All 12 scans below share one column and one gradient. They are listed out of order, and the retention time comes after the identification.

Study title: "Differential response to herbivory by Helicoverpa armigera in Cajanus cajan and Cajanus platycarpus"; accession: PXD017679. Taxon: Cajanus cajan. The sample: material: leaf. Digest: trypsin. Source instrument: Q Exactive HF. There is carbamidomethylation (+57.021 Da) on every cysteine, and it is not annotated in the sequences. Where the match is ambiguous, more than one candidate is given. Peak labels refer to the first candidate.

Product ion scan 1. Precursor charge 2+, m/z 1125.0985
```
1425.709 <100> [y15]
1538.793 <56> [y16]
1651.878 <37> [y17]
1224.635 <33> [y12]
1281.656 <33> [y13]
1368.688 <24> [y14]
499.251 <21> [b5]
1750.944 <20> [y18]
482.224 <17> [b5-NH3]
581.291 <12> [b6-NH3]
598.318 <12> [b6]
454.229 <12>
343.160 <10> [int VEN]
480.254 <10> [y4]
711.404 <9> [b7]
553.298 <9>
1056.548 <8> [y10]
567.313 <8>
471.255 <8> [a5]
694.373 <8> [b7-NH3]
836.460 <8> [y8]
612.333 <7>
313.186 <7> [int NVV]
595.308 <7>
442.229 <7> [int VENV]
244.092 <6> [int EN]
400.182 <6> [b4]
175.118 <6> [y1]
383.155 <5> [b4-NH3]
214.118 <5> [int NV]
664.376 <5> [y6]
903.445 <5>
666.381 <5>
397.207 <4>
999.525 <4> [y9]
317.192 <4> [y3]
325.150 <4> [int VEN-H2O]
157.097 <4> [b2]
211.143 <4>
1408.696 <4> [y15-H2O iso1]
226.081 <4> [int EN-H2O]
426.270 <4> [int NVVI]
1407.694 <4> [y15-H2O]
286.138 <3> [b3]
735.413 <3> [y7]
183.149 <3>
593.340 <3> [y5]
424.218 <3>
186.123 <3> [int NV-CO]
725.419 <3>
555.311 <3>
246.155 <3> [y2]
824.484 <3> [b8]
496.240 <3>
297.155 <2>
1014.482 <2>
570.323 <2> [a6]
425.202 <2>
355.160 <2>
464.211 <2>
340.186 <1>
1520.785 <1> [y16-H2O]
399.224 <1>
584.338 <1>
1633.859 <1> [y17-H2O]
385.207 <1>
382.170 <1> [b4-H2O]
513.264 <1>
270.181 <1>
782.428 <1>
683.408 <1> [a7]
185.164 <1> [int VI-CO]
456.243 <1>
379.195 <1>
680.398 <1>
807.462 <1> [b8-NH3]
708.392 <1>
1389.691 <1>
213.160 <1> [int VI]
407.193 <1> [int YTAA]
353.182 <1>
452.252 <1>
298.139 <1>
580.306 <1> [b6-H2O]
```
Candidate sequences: {"GVENVVIIGSGPAGYTAAIYAAR": 0.99}
tR = 93.2 min

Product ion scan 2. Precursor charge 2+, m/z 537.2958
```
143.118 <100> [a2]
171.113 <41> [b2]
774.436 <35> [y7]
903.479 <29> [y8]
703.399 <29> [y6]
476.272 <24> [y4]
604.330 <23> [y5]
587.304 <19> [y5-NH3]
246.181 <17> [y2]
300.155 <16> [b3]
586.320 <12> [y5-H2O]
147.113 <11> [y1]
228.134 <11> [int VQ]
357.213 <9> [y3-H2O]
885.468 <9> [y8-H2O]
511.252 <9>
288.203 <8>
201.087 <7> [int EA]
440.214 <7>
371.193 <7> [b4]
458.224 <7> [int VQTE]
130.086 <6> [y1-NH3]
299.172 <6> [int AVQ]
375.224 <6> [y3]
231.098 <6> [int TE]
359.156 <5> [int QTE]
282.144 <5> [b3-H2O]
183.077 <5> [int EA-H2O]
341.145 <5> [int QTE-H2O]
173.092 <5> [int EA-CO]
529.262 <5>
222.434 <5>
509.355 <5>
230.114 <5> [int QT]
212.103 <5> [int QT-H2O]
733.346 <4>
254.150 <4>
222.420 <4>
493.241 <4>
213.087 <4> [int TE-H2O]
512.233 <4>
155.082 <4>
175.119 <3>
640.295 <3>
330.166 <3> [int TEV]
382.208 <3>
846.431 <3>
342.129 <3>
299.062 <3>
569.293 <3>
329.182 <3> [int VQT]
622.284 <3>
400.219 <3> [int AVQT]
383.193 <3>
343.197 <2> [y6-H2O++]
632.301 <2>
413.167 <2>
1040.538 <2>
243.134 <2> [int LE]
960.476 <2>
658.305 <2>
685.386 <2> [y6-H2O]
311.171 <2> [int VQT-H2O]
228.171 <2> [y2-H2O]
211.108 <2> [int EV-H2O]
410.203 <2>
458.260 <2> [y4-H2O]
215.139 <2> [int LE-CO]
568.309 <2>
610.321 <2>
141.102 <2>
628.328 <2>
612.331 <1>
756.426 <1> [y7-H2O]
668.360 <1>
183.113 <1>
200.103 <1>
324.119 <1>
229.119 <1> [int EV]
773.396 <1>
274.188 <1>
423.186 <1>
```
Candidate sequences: {"GLEAVQTEVK": 0.99}
tR = 43.6 min

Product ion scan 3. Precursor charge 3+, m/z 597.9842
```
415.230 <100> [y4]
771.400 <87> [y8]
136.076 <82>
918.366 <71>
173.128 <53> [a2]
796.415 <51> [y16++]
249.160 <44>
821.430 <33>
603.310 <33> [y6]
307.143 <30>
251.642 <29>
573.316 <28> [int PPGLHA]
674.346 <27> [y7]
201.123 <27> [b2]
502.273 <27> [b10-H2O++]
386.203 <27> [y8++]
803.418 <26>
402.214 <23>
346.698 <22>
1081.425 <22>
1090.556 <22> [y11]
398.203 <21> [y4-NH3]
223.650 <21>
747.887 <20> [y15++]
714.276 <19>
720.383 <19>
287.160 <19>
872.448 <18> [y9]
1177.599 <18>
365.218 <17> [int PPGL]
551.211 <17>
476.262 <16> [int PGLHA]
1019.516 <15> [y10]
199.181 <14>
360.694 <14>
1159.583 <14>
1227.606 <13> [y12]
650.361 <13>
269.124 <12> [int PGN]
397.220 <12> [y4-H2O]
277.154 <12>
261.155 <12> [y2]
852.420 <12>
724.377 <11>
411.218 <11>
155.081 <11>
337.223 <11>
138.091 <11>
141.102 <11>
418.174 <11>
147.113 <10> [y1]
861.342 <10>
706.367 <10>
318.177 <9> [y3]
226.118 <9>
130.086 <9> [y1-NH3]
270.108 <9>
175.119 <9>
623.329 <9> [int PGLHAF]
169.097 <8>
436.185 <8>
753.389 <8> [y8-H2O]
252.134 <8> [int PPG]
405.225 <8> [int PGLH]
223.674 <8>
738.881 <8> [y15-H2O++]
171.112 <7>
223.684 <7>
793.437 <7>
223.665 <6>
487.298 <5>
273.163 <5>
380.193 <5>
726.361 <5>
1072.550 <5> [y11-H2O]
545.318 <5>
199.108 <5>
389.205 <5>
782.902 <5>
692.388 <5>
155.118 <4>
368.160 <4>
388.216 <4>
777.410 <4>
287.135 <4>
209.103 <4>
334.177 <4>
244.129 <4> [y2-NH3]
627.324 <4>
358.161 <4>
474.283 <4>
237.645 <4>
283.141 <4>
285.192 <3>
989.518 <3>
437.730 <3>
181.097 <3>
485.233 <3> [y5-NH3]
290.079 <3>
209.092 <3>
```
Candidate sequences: {"VTPPGLHAFTPATSPGNK": 0.99}
tR = 59.6 min

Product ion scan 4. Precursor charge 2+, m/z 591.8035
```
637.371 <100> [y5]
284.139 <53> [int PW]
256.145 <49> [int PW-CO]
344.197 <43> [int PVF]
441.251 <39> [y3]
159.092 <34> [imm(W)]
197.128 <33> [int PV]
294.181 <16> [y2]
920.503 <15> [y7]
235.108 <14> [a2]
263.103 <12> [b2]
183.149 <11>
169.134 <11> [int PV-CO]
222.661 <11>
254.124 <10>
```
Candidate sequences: {"FDPWPVFFK": 0.99}
tR = 109.3 min

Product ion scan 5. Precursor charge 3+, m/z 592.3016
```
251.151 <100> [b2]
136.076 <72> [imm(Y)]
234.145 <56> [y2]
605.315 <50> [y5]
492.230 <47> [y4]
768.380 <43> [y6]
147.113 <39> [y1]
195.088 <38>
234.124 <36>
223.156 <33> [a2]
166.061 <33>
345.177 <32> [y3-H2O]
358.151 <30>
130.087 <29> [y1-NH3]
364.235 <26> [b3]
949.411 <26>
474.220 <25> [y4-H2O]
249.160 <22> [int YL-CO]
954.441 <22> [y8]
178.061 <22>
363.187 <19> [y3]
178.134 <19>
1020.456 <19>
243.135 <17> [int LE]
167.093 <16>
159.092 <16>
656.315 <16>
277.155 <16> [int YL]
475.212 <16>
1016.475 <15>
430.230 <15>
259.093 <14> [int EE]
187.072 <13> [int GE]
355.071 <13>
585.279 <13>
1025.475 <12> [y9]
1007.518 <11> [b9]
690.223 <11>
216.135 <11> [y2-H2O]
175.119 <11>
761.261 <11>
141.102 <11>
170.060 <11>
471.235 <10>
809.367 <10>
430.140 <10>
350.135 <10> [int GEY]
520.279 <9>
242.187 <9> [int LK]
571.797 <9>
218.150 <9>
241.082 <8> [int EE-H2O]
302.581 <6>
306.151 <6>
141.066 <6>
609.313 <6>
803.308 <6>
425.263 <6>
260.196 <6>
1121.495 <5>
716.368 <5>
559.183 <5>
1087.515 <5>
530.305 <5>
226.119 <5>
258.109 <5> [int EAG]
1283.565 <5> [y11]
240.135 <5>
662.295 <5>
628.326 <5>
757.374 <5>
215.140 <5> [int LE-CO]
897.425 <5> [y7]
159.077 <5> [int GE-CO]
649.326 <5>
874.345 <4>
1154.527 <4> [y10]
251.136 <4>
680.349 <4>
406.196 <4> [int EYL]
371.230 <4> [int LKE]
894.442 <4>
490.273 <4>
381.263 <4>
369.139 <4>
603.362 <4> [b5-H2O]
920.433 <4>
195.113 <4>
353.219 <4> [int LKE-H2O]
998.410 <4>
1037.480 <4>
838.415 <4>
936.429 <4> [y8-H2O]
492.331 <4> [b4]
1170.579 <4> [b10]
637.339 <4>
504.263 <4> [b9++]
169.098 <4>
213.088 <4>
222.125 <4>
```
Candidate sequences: {"LHLKEEAGEYLEESK": 0.99}
tR = 51.0 min

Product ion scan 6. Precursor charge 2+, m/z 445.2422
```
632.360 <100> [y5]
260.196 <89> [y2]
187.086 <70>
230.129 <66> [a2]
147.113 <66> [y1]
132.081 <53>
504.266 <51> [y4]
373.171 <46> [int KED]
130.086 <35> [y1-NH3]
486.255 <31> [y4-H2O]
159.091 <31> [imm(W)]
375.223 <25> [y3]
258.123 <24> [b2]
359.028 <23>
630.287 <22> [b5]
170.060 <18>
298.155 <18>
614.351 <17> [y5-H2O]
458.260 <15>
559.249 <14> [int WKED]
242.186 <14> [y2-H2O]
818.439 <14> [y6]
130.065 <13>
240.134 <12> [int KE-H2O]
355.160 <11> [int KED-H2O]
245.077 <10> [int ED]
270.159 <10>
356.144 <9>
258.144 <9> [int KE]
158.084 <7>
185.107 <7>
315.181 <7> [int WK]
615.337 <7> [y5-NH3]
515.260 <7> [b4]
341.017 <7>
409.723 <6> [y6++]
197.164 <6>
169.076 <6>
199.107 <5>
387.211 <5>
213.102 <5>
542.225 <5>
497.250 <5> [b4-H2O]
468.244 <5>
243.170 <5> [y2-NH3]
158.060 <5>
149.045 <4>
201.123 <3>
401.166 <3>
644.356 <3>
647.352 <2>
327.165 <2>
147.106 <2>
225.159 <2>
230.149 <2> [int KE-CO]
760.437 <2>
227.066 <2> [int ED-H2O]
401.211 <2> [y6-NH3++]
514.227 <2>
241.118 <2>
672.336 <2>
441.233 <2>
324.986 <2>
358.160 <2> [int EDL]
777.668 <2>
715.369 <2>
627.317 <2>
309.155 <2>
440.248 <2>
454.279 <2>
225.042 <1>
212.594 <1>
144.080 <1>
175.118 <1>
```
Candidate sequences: {"AWKEDLK": 0.99}
tR = 31.6 min

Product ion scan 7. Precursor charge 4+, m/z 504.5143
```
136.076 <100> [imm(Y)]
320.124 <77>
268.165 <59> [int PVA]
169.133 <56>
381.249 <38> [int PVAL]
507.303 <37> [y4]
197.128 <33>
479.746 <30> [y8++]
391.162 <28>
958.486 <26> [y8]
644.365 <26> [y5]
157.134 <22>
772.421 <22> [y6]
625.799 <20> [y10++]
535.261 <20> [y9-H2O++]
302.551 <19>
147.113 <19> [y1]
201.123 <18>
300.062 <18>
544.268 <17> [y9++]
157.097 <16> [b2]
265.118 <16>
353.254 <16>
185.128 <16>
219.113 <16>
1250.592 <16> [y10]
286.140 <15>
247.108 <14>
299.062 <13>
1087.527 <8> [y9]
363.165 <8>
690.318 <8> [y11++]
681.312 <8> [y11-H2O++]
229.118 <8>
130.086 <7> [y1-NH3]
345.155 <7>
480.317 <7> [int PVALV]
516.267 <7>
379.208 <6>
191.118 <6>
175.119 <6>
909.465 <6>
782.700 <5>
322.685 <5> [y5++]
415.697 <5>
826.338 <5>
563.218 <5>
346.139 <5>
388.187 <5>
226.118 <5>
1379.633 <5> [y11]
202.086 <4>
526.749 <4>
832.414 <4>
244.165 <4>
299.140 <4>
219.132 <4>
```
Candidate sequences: {"GVPVALVEYEGEQHGFRK": 0.99}
tR = 66.9 min

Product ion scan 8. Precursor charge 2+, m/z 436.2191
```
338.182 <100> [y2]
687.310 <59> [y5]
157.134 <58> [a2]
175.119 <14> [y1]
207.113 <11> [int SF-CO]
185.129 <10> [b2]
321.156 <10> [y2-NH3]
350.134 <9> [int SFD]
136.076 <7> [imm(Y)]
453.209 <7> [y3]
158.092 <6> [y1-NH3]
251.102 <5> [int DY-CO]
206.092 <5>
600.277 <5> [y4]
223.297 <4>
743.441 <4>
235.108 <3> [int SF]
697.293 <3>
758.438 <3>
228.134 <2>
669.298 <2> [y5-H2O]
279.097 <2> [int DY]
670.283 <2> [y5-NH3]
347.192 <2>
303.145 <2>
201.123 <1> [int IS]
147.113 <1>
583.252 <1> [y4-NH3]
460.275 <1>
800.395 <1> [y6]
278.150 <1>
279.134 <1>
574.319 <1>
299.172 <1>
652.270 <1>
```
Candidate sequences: {"AISFDYR": 0.99}
tR = 55.1 min

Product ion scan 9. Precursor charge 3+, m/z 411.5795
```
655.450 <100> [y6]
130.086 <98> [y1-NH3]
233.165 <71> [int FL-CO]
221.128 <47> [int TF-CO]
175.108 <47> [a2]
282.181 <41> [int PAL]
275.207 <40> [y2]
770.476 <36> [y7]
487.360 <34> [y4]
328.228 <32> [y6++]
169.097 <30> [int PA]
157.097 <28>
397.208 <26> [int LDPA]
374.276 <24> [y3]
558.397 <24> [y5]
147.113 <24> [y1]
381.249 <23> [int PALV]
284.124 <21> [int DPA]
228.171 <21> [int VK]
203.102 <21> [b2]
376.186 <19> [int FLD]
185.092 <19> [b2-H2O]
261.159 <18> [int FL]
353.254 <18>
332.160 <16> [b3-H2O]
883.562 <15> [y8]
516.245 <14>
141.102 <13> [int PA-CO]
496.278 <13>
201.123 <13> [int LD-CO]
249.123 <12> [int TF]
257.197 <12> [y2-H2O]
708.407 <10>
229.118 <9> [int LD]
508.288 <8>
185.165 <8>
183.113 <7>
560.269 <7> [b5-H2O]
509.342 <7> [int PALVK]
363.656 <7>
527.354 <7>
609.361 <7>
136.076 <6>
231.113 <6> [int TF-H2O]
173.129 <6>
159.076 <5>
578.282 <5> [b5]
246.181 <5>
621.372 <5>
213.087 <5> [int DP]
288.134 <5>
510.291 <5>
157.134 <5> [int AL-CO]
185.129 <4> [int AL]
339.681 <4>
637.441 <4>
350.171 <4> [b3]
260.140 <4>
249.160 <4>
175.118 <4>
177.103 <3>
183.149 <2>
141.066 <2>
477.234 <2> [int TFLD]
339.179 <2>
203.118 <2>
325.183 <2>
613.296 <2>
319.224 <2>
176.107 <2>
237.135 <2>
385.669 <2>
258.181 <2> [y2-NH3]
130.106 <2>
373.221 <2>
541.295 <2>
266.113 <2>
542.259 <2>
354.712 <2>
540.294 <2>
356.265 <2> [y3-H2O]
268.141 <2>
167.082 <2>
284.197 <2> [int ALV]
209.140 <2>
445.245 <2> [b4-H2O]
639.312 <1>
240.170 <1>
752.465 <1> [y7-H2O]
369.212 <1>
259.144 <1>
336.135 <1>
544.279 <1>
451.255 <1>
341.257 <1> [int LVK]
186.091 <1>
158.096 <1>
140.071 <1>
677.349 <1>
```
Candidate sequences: {"TTFLDPALVKK": 0.99}
tR = 63.1 min

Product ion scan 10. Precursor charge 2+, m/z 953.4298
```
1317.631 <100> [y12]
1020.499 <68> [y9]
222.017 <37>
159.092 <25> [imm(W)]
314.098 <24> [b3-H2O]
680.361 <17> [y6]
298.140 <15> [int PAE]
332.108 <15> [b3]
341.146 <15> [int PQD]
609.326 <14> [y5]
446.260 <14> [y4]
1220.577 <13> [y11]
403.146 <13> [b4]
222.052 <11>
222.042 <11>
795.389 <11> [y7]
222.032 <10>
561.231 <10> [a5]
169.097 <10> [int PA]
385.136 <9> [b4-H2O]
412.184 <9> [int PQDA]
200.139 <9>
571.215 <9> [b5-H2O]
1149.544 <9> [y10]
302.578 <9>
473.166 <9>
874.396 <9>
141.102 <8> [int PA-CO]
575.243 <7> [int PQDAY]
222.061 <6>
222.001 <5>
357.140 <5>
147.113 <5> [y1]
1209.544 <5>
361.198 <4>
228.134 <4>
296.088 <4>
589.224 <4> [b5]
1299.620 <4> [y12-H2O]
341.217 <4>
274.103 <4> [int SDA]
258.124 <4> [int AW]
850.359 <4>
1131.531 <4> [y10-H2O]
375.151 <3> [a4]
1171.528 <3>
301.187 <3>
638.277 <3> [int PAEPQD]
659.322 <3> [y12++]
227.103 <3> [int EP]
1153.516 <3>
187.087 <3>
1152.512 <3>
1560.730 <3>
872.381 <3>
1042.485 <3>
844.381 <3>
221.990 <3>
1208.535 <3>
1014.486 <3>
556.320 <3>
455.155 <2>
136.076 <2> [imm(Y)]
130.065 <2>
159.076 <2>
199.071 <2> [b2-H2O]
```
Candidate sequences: {"ESDAWPAEPQDAYGLEK": 0.99}
tR = 68.8 min

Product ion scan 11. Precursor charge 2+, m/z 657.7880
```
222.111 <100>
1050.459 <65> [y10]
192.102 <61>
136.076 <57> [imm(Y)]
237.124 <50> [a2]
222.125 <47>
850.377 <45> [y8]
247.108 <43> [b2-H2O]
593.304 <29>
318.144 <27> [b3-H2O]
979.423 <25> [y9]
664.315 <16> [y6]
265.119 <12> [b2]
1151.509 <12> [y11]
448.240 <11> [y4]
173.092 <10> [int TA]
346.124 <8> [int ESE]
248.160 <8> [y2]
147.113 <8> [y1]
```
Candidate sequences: {"YTAEGESEEATK": 0.99}
tR = 23.2 min

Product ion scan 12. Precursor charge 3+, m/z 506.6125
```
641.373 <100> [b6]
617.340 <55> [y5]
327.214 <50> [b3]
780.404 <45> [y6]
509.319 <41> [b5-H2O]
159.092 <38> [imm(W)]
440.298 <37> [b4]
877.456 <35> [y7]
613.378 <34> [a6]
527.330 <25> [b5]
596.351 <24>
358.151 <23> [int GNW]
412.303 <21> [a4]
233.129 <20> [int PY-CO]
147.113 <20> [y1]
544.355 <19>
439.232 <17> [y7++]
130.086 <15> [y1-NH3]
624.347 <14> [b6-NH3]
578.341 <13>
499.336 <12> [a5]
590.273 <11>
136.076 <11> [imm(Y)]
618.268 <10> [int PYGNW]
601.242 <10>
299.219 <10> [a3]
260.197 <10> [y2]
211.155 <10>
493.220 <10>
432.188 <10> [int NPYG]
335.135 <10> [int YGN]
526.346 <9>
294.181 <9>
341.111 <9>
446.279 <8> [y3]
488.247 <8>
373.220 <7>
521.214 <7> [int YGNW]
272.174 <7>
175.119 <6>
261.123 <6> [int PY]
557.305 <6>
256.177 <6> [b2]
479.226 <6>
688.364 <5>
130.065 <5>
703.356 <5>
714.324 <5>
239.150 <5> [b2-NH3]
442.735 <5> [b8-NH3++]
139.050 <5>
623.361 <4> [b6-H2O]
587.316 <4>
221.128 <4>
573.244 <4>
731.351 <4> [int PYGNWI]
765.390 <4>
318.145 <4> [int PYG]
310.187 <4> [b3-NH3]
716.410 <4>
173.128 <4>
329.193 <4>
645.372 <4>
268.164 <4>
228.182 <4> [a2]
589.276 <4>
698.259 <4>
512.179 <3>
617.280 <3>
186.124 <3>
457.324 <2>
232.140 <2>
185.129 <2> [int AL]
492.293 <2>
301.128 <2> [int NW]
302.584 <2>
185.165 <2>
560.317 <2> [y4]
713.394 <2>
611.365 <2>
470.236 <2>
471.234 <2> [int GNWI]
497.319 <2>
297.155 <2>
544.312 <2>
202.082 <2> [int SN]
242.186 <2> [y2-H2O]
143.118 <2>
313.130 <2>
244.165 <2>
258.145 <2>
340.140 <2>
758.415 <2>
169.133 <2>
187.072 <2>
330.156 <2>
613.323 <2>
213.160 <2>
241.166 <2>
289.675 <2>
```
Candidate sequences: {"RVALSNPYGNWIK": 0.99}
tR = 69.3 min